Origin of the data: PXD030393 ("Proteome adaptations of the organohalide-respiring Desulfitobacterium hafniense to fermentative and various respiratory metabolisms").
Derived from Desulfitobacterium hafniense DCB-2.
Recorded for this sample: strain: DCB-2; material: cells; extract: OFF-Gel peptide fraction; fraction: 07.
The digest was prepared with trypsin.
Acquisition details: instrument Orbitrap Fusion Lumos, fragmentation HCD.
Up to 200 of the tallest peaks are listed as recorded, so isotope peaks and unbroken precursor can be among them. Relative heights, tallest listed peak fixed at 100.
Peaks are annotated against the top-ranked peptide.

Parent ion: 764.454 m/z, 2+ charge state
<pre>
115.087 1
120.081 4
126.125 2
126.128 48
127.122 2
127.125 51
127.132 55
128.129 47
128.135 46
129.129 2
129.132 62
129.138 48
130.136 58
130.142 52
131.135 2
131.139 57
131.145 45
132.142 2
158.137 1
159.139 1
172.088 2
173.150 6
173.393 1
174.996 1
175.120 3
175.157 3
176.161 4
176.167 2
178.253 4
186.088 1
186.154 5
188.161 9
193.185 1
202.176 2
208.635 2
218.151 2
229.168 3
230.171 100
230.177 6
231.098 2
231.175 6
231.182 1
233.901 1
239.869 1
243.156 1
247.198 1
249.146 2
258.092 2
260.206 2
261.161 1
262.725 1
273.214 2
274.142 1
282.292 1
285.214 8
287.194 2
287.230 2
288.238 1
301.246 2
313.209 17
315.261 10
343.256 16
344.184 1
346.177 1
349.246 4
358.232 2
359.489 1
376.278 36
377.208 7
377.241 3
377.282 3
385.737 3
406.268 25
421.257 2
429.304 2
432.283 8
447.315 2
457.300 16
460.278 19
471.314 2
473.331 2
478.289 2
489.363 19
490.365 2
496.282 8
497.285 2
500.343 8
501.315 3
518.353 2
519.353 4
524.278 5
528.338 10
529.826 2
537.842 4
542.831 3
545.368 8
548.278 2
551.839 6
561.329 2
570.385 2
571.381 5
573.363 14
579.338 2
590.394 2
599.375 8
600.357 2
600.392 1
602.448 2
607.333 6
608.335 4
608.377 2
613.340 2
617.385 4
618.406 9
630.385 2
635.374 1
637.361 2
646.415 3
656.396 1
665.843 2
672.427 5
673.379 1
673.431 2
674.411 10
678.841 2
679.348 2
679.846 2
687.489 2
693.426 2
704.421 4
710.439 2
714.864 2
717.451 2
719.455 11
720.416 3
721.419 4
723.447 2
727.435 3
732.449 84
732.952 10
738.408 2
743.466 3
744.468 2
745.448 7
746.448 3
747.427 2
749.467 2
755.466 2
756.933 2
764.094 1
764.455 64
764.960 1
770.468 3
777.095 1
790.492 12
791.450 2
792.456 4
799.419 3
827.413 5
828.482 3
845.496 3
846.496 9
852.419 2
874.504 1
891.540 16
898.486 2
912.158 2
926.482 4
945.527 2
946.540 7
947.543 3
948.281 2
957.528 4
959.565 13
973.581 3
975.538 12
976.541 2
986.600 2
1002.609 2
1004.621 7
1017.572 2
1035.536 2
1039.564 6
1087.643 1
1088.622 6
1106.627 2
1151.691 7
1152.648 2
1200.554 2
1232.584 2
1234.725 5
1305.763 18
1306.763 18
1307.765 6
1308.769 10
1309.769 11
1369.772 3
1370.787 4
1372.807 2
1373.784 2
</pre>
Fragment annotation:
* 376.278 = y1 +K[TMT6plex]
* 489.363 = y2 +L
* 618.406 = y3 +E
* 719.455 = y4 +T
* 790.492 = y5 +A
* 891.540 = y6 +T
* 1004.621 = y7 +I
* 1151.691 = y8 +F
* 377.208 = b1 +[TMT6plex]-M[Oxidation]
* 524.278 = b2 +F
* 637.361 = b3 +I
* 738.408 = b4 +T
* 600.392 = y3-H2O
* 460.278 = b2-CH4SO
* 573.363 = b3-CH4SO
* 674.411 = b4-CH4SO
* 745.448 = b5-CH4SO
* 846.496 = b6-CH4SO
* 975.538 = b7-CH4SO
* 1088.622 = b8-CH4SO
* 496.282 = a2
* 732.449 = prec-CH4SO^2+
* 764.455 = prec^2+
* 120.081 = imm F
* 230.171 = intact tag
* 126.125 = reporter
* 126.128 = reporter
* 127.122 = reporter
* 127.125 = reporter
* 127.132 = reporter
* 128.129 = reporter
* 128.135 = reporter
* 129.129 = reporter
* 129.132 = reporter
* 129.138 = reporter
* 130.136 = reporter
* 130.142 = reporter
* 131.135 = reporter
* 131.139 = reporter
* 131.145 = reporter
* 132.142 = reporter iso1
* 231.175 = intact tag iso1
* 377.282 = y1 iso1
* 490.365 = y2 iso1
* 497.285 = a2 iso1
* 732.952 = prec-CH4SO^2+ iso1
* 746.448 = b5-CH4SO iso1
* 764.960 = prec^2+ iso1
* 976.541 = b7-CH4SO iso1
Proposed sequence: [TMT6plex]-M[Oxidation]FITATELK[TMT6plex]
Estimated confidence: 0.99
PTMs: a TMT 6/10/11-plex tag on the N-terminus, oxidation on M1 and a TMT 6/10/11-plex tag on K9
Elemental formula: C64[13C]8H120N12[15N]2O19S
Calculated mass: 1526.8784 Da
Explained intensity: 66%
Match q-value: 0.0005
Species: Desulfitobacterium hafniense